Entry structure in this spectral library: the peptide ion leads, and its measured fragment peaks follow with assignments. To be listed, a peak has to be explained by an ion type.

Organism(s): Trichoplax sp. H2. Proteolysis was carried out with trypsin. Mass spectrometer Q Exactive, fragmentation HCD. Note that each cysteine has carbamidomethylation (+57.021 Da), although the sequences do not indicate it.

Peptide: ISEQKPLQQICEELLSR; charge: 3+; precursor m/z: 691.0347
mz 906.43 intens 100 "y7"
mz 173.13 intens 42 "a2"
mz 201.12 intens 41 "b2"
mz 175.12 intens 32 "y1"
mz 1485.76 intens 32 "y12"
mz 1019.52 intens 27 "y8"
mz 979.50 intens 15 "y16(2+)"
mz 375.23 intens 13 "y3"
mz 746.40 intens 12 "y6"
mz 1147.59 intens 12 "y9"
mz 617.36 intens 10 "y5"
mz 262.15 intens 10 "y2"
mz 211.14 intens 10 "int PL"
mz 183.11 intens 9 "b2-H2O"
mz 312.16 intens 8 "b3-H2O"
mz 488.32 intens 8 "y4"
mz 217.08 intens 8 "int SE"
mz 526.80 intens 7 "b9(2+)"
mz 257.16 intens 7 "int QK"
Estimated probability: 0.99

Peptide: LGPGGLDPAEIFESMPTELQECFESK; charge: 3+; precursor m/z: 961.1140
mz 1367.61 intens 100 "y11"
mz 1020.53 intens 60 "b11"
mz 684.31 intens 43 "y11(2+)"
mz 907.45 intens 40 "b10"
mz 391.16 intens 33 "y6-H2O(2+)"
mz 234.14 intens 26 "y2"
mz 277.12 intens 26 "int FE"
mz 1270.56 intens 25 "y10"
mz 799.33 intens 23 "y6"
mz 1040.47 intens 22 "y8"
mz 147.11 intens 21 "y1"
mz 670.29 intens 19 "y5"
mz 298.14 intens 19 "int PAE"
mz 171.11 intens 17 "b2"
mz 1365.67 intens 17 "b14-H2O"
mz 1169.51 intens 16 "y9"
mz 510.25 intens 16 "y4"
mz 610.32 intens 16 "b7"
mz 927.39 intens 9 "y7"
mz 569.29 intens 9 "int PTELQ"
mz 910.36 intens 8 "y7-NH3"
mz 440.21 intens 7 "int PGGLD"
Estimated probability: 0.99

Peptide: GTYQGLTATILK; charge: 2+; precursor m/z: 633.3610
mz 136.08 intens 100 "Imm-Y"
mz 816.52 intens 48 "y8"
mz 227.18 intens 44 "int IL"
mz 199.18 intens 31 "int IL-CO"
mz 292.13 intens 18 "int YQ"
mz 147.11 intens 16 "y1"
mz 304.13 intens 15 "b3-H2O"
mz 129.10 intens 13 "y1-H2O"
mz 260.20 intens 12 "y2"
mz 927.55 intens 11 "y9-NH3"
mz 646.41 intens 11 "y6"
mz 130.09 intens 8 "y1-NH3"
mz 299.17 intens 8 "int QGL"
mz 463.79 intens 7 "y9-H2O(2+)"
mz 545.36 intens 7 "y5"
mz 159.08 intens 4 "b2"
mz 101.07 intens 4 "Imm-Q"
mz 944.57 intens 4 "y9"
mz 759.50 intens 4 "y7"
Estimated probability: 0.99

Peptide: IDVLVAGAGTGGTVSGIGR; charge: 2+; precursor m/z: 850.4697
mz 328.19 intens 100 "b3"
mz 1089.56 intens 48 "y13"
mz 961.51 intens 45 "y11"
mz 1160.61 intens 44 "y14"
mz 232.14 intens 29 "y2"
mz 441.27 intens 29 "b4"
mz 213.16 intens 26 "int VL"
mz 427.25 intens 26 "int DVLV"
mz 229.12 intens 19 "b2"
mz 1032.54 intens 19 "y12"
mz 185.16 intens 10 "int VL-CO"
mz 904.48 intens 10 "y10"
mz 803.43 intens 9 "y9"
mz 489.28 intens 8 "y5"
mz 1259.68 intens 8 "y15"
mz 413.27 intens 7 "a4"
mz 402.25 intens 6 "y4"
mz 299.17 intens 6 "int VAGA"
mz 215.10 intens 6 "int DV"
mz 540.34 intens 5 "b5"
mz 175.12 intens 5 "y1"
Estimated probability: 0.99

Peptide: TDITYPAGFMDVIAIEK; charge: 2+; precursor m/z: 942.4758
mz 1290.67 intens 100 "y12"
mz 413.20 intens 42 "b4-H2O"
mz 431.21 intens 21 "b4"
mz 217.08 intens 19 "b2"
mz 247.11 intens 16 "int TY-H2O"
mz 330.17 intens 15 "b3"
mz 237.12 intens 14 "int TY-CO"
mz 312.16 intens 13 "b3-H2O"
mz 136.08 intens 12 "Imm-Y"
mz 645.84 intens 12 "y12(2+)"
mz 576.27 intens 11 "b5-H2O"
mz 265.12 intens 11 "int TY"
mz 1122.59 intens 10 "y10"
mz 460.28 intens 6 "y4"
mz 619.26 intens 6 "int PAGFMD"
mz 197.13 intens 6 "int IT-H2O"
mz 1453.73 intens 5 "y13"
mz 1193.62 intens 5 "y11"
mz 727.37 intens 5 "y13(2+)"
mz 215.14 intens 5 "int IT"
mz 918.50 intens 5 "y8"
mz 594.28 intens 4 "b5"
Estimated probability: 0.99